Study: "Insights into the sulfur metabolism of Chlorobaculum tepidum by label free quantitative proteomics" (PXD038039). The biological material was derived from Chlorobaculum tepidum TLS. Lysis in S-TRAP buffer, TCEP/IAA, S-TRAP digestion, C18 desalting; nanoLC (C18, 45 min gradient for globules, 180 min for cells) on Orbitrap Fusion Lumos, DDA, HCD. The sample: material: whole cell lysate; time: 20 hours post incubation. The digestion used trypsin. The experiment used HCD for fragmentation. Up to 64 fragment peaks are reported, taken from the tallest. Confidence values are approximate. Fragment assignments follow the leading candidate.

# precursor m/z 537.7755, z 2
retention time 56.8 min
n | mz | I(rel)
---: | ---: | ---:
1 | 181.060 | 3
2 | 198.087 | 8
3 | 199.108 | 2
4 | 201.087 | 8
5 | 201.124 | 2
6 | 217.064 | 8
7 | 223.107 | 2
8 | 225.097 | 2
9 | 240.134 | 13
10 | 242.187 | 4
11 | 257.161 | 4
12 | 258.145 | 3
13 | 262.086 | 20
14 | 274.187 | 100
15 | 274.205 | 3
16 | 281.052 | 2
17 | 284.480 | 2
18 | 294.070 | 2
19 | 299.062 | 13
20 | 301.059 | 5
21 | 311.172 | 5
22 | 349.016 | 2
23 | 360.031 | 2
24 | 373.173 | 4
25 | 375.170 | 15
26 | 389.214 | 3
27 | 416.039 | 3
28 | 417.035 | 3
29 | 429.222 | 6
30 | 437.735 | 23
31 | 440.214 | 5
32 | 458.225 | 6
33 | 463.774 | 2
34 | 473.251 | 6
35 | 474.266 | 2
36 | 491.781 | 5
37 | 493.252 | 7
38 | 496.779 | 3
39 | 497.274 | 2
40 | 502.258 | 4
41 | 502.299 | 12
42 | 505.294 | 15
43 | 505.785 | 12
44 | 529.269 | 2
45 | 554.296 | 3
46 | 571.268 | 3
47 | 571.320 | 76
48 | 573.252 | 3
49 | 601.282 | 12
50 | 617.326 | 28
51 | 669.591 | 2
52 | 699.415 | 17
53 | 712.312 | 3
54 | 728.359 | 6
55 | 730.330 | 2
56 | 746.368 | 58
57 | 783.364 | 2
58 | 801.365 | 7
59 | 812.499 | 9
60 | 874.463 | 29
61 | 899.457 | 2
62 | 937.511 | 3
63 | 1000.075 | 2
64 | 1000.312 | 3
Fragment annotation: 274.187 (y2 +VR), 389.214 (y3 +D), 502.299 (y4 +L), 617.326 (y5 +D), 746.368 (y6 +E), 874.463 (y7 +K), 437.735 (y7^2), 502.258 (y8^2 +E), 201.087 (b2 +AE), 458.225 (b4 +KE), 573.252 (b5 +D), 801.365 (b7 +LD), 257.161 (y2-NH3), 728.359 (y6-H2O), 429.222 (y7-NH3^2), 493.252 (y8-H2O^2), 311.172 (b3-H2O), 440.214 (b4-H2O), 240.134 (internal-EK-H2O), 258.145 (internal-EK), 373.173 (internal-KED)
Matches:
#1 AEKEDLDVR | 99%
Mods: none; Chemical formula: C44H75N13O18; Precursor error: +1.1 ppm; Intensity explained: 54%; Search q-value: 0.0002; Source protein: Translation initiation factor IF-2 (infB, Q8KFT1); Protein's organism: Chlorobaculum tepidum; Order not fixed by the main ion series: V8-R9